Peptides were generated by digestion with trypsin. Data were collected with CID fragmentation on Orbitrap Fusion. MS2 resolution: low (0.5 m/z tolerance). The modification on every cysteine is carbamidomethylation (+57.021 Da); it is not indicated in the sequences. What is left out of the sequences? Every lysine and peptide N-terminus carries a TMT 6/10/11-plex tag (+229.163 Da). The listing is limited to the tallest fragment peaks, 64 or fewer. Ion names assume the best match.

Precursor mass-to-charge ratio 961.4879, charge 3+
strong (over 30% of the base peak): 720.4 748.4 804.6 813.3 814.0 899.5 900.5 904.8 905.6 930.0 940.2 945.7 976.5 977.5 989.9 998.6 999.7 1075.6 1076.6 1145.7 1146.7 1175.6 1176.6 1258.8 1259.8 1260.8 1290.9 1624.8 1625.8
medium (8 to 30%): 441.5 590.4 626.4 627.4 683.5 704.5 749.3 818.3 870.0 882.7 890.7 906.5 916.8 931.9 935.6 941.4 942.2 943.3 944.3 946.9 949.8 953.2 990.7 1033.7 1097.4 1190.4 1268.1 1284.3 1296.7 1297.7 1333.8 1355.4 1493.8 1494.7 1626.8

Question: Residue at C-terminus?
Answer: That is arginine (R).

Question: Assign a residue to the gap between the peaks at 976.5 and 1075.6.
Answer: The gap comes to 99.1. The residue that fits is valine (V), residue mass 99.1.

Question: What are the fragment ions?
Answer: y8 818.3 | y10 +AS 976.5 | y11 +V 1075.6 | y16 1624.8 | y16^2 813.3 | b4 626.4 | b5 +G 683.5 | b7 +SE 899.5 | b8 +V 998.6 | b9 +F 1145.7 | b10 +L 1258.8 | b15^2 904.8 | b17^2 +VA 989.9 | b20^2 +SGA 1097.4 | b22^2 +GE 1190.4 | y10 isotope 977.5 | b9 isotope 1146.7

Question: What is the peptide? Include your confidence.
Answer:
1) SPVIGSEVFLPNSNHVASGAGEAEER (secure)

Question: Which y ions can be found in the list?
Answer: y8, y10, y11 and y16.